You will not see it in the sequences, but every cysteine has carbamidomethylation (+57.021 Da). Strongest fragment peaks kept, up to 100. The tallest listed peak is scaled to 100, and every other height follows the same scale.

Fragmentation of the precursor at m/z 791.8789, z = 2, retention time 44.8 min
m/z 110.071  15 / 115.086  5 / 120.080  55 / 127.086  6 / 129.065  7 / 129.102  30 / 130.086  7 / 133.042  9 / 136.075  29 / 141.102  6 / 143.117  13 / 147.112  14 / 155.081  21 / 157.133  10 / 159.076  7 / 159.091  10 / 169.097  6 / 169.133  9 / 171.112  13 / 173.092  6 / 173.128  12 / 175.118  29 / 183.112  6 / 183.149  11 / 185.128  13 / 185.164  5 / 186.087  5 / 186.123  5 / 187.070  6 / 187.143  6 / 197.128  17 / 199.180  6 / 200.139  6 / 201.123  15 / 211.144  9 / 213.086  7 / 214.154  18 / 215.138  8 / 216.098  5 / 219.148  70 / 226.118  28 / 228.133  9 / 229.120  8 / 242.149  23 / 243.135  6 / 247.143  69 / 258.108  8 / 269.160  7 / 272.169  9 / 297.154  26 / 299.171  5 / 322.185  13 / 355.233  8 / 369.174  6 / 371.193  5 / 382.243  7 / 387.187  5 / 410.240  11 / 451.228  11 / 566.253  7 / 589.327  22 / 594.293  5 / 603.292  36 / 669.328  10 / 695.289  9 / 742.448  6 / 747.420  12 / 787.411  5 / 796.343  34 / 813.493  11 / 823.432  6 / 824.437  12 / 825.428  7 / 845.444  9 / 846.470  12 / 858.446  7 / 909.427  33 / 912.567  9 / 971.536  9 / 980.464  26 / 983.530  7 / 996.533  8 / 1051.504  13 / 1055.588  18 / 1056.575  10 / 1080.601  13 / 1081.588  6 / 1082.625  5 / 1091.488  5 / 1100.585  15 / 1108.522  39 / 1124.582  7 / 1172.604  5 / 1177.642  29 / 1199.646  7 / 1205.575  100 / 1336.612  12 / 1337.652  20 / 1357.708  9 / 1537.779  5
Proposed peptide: unknown
Observed mass: 1581.743 Da

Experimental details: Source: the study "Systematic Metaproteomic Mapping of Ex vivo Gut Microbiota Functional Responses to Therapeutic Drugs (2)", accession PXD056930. Experimental condition: organism: human gut metagenome; material: feces (ex vivo cultured gut microbiota). Protein digestion was performed with trypsin. Note that the data were acquired on Orbitrap Exploris 480 with HCD fragmentation.